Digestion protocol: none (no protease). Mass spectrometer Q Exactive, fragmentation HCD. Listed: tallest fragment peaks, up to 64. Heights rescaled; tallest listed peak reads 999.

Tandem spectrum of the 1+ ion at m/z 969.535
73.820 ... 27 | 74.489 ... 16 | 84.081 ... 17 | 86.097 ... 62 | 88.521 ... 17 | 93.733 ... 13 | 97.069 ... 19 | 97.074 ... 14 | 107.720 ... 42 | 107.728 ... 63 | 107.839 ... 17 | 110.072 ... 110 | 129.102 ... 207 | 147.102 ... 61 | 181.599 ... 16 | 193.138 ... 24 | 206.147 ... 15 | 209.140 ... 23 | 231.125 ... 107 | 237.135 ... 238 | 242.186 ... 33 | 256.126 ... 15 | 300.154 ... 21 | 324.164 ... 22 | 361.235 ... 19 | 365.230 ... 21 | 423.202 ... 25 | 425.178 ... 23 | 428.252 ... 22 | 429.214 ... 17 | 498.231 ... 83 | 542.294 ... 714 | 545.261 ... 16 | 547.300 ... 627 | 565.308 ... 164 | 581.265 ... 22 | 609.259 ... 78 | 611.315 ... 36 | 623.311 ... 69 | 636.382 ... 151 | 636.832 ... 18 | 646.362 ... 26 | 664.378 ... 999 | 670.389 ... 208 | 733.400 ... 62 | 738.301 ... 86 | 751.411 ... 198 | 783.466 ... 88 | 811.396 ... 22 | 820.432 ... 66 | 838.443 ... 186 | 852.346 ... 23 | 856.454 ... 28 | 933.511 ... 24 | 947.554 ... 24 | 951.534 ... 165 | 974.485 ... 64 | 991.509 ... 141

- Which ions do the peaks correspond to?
  Imm-K-NH3 at 84.081, Imm-L/I at 86.097, Imm-H at 110.072, int HV-CO at 209.140, int HV at 237.135, int IK at 242.186, b3+ at 300.154, int HVS at 324.164, int KHV at 365.230, b4+ at 428.252, y5+ at 542.294, b5-H2O+ at 547.300, b5+ at 565.308, a6+ at 636.382, b6-H2O+ at 646.362, b6+ at 664.378, y6+ at 670.389, b7-H2O+ at 733.400, b7+ at 751.411, y7+ at 783.466, b8-H2O+ at 820.432, b8+ at 838.443, parent-H2O+ at 951.534

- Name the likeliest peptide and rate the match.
  GEIKHVSSL (99%)

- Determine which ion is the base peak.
  m/z 664.378 is due to b6+, that is, the first 6 residues (GEIKHV), charge 1+.